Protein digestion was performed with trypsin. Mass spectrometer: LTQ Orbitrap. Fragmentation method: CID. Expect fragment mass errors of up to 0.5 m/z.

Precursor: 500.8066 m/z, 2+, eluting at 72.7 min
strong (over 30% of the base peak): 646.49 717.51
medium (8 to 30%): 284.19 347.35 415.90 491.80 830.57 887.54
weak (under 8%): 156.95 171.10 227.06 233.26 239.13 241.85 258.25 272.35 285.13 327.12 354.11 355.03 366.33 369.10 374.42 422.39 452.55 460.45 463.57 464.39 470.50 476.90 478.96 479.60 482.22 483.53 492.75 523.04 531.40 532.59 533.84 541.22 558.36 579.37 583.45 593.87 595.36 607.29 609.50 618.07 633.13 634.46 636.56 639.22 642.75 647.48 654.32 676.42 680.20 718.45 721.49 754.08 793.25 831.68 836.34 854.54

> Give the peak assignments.
717.51 = y7, 646.49 = y6, 347.35 = y3, 830.57 = y8, 415.90 = y8²⁺, 491.80 = prec-H2O²⁺, 887.54 = y9, 284.19 = b3, 718.45 = y7 isotope, 171.10 = b2, 647.48 = y6 isotope, 460.45 = y4, 854.54 = b9, 531.40 = y5, 831.68 = y8 isotope

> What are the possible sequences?
LGIADALSLK [99%]

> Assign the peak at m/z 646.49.
Assignment for m/z 646.49: y6, i.e. the last 6 residues (DALSLK), charge 1+.